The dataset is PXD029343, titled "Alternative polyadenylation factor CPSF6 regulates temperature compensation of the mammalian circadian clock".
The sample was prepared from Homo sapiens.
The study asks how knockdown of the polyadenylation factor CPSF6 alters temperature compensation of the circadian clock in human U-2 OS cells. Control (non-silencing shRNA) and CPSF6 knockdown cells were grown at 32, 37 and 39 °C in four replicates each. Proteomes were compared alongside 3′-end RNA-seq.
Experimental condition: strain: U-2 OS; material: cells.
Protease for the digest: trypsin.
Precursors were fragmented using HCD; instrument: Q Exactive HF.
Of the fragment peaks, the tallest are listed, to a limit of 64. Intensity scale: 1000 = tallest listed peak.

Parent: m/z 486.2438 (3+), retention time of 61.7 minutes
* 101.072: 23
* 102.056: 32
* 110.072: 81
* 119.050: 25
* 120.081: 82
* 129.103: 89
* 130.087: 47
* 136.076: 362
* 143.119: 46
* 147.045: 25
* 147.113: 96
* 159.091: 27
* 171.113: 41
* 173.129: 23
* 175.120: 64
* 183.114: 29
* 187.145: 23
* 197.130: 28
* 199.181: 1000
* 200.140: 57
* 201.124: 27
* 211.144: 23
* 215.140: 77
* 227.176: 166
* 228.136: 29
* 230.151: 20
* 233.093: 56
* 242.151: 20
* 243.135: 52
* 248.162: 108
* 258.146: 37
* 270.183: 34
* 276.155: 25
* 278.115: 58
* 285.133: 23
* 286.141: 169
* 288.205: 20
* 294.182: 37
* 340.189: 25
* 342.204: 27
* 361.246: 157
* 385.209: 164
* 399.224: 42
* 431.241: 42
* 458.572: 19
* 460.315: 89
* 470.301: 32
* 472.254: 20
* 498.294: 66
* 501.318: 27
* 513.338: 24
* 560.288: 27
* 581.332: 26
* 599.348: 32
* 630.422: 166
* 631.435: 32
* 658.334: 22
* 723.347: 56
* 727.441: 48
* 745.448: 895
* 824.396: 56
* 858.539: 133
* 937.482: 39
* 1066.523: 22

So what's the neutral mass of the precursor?
The value is 1455.710 Da, the product of (m/z − 1.00728) and 3.

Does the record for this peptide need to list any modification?
None to report.

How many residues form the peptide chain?
11 residues long.

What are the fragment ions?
[(102.056, "imm E"), (110.072, "imm H"), (120.081, "imm F"), (129.103, "y1-H2O"), (130.087, "y1-NH3"), (136.076, "imm Y"), (147.113, "y1"), (278.115, "b2"), (294.182, "y2"), (431.241, "y3"), (560.288, "y4"), (723.347, "y5"), (824.396, "y6"), (937.482, "y7"), (1066.523, "y8")]

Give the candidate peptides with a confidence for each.
YNLELTYEHFK
Posterior probability: 99%